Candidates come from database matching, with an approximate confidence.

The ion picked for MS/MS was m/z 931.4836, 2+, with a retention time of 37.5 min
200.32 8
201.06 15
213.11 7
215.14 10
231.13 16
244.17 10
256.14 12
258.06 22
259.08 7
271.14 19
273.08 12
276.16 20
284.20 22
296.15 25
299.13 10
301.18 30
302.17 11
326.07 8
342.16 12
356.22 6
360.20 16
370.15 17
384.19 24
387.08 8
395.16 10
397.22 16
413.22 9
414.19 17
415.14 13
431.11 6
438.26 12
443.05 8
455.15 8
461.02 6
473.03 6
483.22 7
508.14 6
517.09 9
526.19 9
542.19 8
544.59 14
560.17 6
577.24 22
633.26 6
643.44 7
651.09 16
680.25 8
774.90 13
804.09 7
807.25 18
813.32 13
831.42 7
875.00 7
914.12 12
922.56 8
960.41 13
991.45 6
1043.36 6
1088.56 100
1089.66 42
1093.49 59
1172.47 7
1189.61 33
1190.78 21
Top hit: LSLTEETPAIRPYDEK (confidence 99%)
Modified residues: none | Elemental formula: C82H132N20O29 | Error: +3.1 ppm | Matched intensity: 42% | Bond coverage: 8 of 15 | Protein: Putative metal-dependent hydrolase YfiT (yfiT, O31562) | Precursor neutral mass: 1860.953 Da | Order taken from the database: T4-E6, A9-I10, R11-D14, E15-K16
Labelled peaks:
mz,ion
276.16,y2
807.25,y6
991.45,y8
1088.56,y9
1189.61,y10
774.90,y13(2+)
831.42,y14(2+)
875.00,y15(2+)
201.06,b2
258.06,y2-H2O
633.26,y5-H2O
1172.47,y10-NH3
296.15,b3-H2O
397.22,b4-H2O
526.19,b5-H2O
387.08,a4
651.09,y5 or y11-H2O(2+)
922.56,precursor-H2O(2+)
1089.66,y9 13C
1190.78,y10 13C

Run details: In terms of species, the sample is from Bacillus subtilis subsp. subtilis NCIB 3610 = ATCC 6051 = DSM 10. Conditions of this sample: strain: NCIB 3610; material: pellicle biofilm cells; time: 32 h. The sample was digested using trypsin. Fragmentation was carried out by HCD. Expect fragment mass errors of up to 0.5 m/z.